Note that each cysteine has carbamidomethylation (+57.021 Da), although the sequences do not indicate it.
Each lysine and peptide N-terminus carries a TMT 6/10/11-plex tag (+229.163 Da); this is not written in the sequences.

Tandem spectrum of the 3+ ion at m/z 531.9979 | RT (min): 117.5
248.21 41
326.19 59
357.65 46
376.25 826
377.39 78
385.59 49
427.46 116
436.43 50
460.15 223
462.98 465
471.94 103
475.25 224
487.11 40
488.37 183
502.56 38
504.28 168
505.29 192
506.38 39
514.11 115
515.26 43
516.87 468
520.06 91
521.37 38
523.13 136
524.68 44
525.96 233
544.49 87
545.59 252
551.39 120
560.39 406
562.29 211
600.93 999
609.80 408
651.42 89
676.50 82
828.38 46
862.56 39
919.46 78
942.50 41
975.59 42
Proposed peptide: YALVWGLSVK [very strong, 99%]
Molecular formula: C72[13C]8H126N14[15N]2O17
Monoisotopic mass: 1592.9696 Da
Precursor mass error: +1.4 ppm
Backbone bonds with an ion: 6 of 9
Source protein: Developmentally-regulated GTP-binding protein 1 (DRG1, Q9Y295)
Location: 335-344
Protein's organism: Homo sapiens
Observed mass: 1592.972 Da
Residues the ladder does not order: Y1-V4
Labelled peaks:
248.21 41 ?
326.19 59 ?
357.65 46 y5-H2O²⁺
376.25 826 y1
377.39 78 y1 13C
385.59 49 ?
427.46 116 ?
436.43 50 ?
460.15 223 b6²⁺ or y6²⁺
462.98 465 ?
471.94 103 ?
475.25 224 y2
487.11 40 ?
488.37 183 ?
502.56 38 ?
504.28 168 ?
505.29 192 ?
506.38 39 ?
514.11 115 ?
515.26 43 ?
516.87 468 b7²⁺
520.06 91 ?
521.37 38 ?
523.13 136 ?
524.68 44 ?
525.96 233 prec-H2O³⁺
544.49 87 ?
545.59 252 ?
551.39 120 b8-H2O²⁺
560.39 406 b8²⁺
562.29 211 y3
600.93 999 b9-H2O²⁺
609.80 408 b9²⁺
651.42 89 ?
676.50 82 b4
828.38 46 ?
862.56 39 b5
919.46 78 b6
942.50 41 ?
975.59 42 ?

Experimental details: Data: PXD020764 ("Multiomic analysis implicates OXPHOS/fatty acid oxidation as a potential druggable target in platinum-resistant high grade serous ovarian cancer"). Derived from Homo sapiens. Paired high grade serous ovarian cancer cell lines taken from three patients before and after acquiring platinum resistance were treated with carboplatin (8 and 24 hours) or vehicle, in biological triplicate, and profiled by multiomics to find pathways linked to resistance. These runs are the acetylome of the cell lines, multiplexed as six TMT-10plex groups, each with a pooled bridge channel. Conditions of this sample: material: cells; health: high grade serous ovarian cancer; extract: acetyl-lysine peptide enrichment (acetylome); multiplexed conditions: cell line pairs (platinum-sensitive and resistant), carboplatin 8 h, 24 h or vehicle, plus bridge channel. Enzyme: trypsin. Instrument = Orbitrap Fusion; fragmentation = CID. MS2 resolution: low (0.5 m/z tolerance).